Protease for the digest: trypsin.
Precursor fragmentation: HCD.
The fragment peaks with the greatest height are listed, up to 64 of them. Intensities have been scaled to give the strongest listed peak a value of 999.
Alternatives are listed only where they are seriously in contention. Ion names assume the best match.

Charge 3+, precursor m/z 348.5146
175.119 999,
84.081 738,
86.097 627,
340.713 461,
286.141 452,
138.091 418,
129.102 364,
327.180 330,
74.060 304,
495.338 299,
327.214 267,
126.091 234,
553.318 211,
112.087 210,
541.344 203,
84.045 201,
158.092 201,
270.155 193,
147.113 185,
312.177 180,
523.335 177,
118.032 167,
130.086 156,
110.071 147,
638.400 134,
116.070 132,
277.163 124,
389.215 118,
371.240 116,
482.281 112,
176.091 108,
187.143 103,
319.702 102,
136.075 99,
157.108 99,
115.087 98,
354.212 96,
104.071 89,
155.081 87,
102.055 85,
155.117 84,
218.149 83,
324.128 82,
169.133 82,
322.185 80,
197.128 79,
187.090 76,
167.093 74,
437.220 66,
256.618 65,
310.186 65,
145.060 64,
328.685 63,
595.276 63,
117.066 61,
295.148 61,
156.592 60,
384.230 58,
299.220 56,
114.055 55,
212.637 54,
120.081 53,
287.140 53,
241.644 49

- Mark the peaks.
  y1+ = 175.119, y2+ = 312.177, y2++ = 156.592, y3+ = 482.281, y3++ = 241.644, y4+ = 553.318, y4++ = 277.163, y6++ = 384.230, y1-H2O+ = 157.108, y1-NH3+ = 158.092, y2-NH3+ = 295.148, prec-CH4SO+++ = 327.180, imm T = 74.060, imm E-H2O = 84.045, imm L/I = 86.097, imm E = 102.055, imm H = 110.071, imm R-NH3 = 112.087, imm K(ac)-NH3 = 126.091

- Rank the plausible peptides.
  M[Oxidation]ETIAK[Acetyl]HR
Confidence: good

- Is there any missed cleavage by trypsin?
  Zero missed sites.

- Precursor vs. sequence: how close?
  Against the calculated m/z of 348.5149, the error is -1.0 ppm.